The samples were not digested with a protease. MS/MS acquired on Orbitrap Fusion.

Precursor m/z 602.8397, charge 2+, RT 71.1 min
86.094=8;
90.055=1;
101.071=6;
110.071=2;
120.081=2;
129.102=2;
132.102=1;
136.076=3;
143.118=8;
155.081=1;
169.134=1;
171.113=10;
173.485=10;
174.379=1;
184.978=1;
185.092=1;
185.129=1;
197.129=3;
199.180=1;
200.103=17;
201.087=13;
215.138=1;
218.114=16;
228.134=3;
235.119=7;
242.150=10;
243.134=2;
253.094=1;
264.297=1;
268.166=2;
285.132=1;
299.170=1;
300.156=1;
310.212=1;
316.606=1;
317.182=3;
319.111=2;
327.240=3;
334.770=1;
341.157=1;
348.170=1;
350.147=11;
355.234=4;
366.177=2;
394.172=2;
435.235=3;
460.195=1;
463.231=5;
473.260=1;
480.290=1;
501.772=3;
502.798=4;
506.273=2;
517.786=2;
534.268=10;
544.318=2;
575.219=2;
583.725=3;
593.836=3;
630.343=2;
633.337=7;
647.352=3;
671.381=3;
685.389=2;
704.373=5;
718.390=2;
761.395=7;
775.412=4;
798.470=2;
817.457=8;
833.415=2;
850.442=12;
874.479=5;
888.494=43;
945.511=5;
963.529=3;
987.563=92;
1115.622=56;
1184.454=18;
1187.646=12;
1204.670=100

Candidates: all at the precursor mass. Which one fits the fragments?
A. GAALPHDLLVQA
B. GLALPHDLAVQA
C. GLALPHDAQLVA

B. b and y ions matched in the spectrum: 8 for A, 14 for B and 10 for C.

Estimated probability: 0.99
Peak annotations:
- 86.094: imm. L/I
- 90.055: y_1
- 101.071: imm. Q
- 110.071: imm. H
- 143.118: a_2
- 171.113: b_2
- 185.129: int(LA)
- 200.103: y_2-18
- 201.087: y_2-17
- 218.114: y_2
- 228.134: int(VQ)
- 235.119: int(PH)
- 242.150: b_3
- 253.094: int(HD)
- 299.170: y_3-18
- 300.156: y_3-17
- 317.182: y_3
- 327.240: a_4
- 350.147: int(PHD)
- 355.234: b_4
- 366.177: int(HDL)
- 463.231: int(LPHD)
- 473.260: y_9-18^2
- 517.786: y_10^2
- 534.268: int(PHDLA)
- 593.836: parent-18^2
- 633.337: int(PHDLAV)
- 704.373: b_7
- 817.457: b_8
- 833.415: y_8-17
- 850.442: y_8
- 888.494: b_9
- 945.511: y_9-18
- 963.529: y_9
- 987.563: b_10
- 1115.622: b_11
- 1204.670: parent